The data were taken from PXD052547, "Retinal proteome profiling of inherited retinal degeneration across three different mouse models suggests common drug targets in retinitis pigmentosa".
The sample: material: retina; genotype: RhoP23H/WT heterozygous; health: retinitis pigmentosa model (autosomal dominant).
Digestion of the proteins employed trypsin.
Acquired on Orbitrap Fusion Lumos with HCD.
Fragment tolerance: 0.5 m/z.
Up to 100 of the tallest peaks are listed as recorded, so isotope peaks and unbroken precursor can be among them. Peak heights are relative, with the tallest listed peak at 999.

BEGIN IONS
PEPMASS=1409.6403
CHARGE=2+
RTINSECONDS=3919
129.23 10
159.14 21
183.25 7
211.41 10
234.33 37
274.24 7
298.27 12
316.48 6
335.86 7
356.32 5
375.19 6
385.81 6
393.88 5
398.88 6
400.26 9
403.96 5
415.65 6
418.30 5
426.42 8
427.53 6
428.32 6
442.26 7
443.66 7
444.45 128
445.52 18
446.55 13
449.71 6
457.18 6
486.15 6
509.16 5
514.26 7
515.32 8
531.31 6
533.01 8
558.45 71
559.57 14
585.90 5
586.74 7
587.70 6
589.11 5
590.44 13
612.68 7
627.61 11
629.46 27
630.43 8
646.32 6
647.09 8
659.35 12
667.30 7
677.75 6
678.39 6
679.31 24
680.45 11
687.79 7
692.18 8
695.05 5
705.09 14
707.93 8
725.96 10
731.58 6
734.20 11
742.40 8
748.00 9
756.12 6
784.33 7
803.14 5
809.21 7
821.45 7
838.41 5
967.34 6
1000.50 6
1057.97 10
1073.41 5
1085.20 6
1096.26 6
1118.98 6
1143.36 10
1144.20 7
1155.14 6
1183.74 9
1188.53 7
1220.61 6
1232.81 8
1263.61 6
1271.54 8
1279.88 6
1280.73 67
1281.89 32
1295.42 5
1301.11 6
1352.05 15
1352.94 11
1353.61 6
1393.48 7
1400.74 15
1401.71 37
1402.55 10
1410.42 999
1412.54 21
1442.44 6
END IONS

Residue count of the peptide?
The peptide has 26 residues.

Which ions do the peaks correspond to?
| m/z | ion |
|---|---|
| 234.33 | y2 +SK |
| 444.45 | y4 +PL |
| 558.45 | y5 +N |
| 629.46 | y6 +A |
| 1183.74 | y11 |
| 1280.73 | y12 +P |
| 590.44 | b6 |
| 1401.71 | b13 |
| 129.23 | y1-H2O |
| 426.42 | y4-H2O |
| 515.32 | b5-H2O |
| 418.30 | a4 |
| 1400.74 | prec-H2O^2 |
| 159.14 | imm. W |
| 445.52 | y4+i |
| 559.57 | y5+i |
| 630.43 | y6+i |
| 1281.89 | y12+i |
| 1402.55 | b13+i |

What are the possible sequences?
DGSWSGDNPDSPWHPESPQLANPLSK 99%

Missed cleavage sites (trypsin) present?
No missed sites.

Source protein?
LBH domain containing 1 (Lbhd1, A0A087WPA0), residues 10 to 35.

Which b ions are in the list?
b6 and b13.

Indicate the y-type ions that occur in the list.
y2, y4, y5, y6, y11 and y12.